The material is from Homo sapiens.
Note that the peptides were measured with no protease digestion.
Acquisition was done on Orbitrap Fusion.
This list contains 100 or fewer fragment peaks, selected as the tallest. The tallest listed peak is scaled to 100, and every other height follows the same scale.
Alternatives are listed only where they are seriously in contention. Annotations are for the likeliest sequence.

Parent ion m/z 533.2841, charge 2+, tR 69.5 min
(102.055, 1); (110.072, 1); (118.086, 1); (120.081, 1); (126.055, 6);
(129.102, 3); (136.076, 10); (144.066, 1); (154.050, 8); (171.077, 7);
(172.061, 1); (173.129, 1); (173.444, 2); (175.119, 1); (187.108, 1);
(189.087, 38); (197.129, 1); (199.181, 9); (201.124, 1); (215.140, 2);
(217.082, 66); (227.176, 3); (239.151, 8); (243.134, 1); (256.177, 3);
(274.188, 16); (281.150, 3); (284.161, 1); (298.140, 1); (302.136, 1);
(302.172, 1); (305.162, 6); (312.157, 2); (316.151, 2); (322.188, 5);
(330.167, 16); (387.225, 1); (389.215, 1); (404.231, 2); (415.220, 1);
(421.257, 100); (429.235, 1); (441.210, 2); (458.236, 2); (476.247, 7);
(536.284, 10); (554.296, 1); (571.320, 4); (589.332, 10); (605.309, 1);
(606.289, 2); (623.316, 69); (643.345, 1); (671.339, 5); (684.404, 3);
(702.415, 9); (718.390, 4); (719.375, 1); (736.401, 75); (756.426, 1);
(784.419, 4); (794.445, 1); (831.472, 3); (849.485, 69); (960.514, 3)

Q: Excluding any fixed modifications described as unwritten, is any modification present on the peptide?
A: None to report.

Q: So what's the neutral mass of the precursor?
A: 1064.554 Da, from (m/z − 1.00728) × 2.

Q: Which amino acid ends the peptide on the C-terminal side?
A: Phenylalanine (F).

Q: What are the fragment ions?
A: 322.188 (y2 +RF), 421.257 (y3 +V), 536.284 (y4 +D), 623.316 (y5 +S), 736.401 (y6 +L), 849.485 (y7 +L), 217.082 (b2 +SE), 330.167 (b3 +L), 305.162 (y2-NH3), 404.231 (y3-NH3), 605.309 (y5-H2O), 606.289 (y5-NH3), 718.390 (y6-H2O), 719.375 (y6-NH3), 831.472 (y7-H2O), 960.514 (y8-H2O), 189.087 (a2), 302.172 (a3), 173.129 (internal LS-CO), 199.181 (internal LL-CO), 201.124 (internal LS), 215.140 (internal EL-CO), 227.176 (internal LL), 243.134 (internal EL), 256.177 (internal VR), 298.140 (internal LSD-H2O), 302.136 (internal SDV), 316.151 (internal LSD), 415.220 (internal LSDV), 429.235 (internal LLSD), 458.236 (internal SDVR), 102.055 (E immonium), 120.081 (F immonium)

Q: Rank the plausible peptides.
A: SELLSDVRF 99%